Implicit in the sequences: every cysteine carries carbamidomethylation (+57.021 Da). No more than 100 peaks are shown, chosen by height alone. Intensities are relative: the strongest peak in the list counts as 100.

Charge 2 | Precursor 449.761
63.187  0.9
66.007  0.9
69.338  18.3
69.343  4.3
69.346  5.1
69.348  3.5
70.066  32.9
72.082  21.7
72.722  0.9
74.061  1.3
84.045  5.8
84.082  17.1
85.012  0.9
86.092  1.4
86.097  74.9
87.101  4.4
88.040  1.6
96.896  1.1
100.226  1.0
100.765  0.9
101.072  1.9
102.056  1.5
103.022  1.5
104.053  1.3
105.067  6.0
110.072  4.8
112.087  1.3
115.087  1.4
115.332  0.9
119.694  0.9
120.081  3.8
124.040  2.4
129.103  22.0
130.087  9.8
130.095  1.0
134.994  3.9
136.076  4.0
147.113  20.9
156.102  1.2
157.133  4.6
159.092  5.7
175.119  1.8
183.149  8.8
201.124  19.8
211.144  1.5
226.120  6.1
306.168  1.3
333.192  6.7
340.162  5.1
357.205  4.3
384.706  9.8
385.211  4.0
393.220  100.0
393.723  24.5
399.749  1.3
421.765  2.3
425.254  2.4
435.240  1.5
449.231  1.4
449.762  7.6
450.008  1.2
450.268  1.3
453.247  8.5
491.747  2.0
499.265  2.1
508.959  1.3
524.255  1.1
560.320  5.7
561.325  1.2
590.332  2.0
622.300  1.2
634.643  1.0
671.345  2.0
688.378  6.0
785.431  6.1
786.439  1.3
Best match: LPQNIWK
ID confidence: 99%
Modifications: none | Backbone bonds with an ion: 6 of 6 | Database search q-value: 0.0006 | Precursor neutral mass: 897.507 Da
Fragment matches:
y(1)	147.113
y(2)	333.192
y(4)	560.320
y(5)	688.378
y(6)	785.431
y(6)^2	393.220
b(2)	211.144
b(4)	453.247
y(1)-H2O	129.103
y(1)-NH3	130.087
y(6)-NH3^2	384.706
b(4)-H2O	435.240
a(2)	183.149
a(4)	425.254
parent^2	449.762
internal-PQ	226.120
internal-PQN	340.162
Imm-P	70.066
Imm-Q-NH3	84.045
Imm-K-NH3	84.082
Imm-L/I	86.097
Imm-Q	101.072
Imm-W	159.092
Imm-L/I+i	87.101
y(6)-NH3^2+i	385.211
y(6)^2+i	393.723
parent^2+i	450.268
y(4)+i	561.325
y(6)+i	786.439

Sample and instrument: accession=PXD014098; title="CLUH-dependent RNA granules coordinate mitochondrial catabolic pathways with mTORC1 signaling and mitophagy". The biological material was derived from Mus musculus. Experimental condition: material: primary hepatocytes; genotype: liver-specific Cluh knockout. enzyme=trypsin. Spectra were recorded on Q Exactive using HCD fragmentation.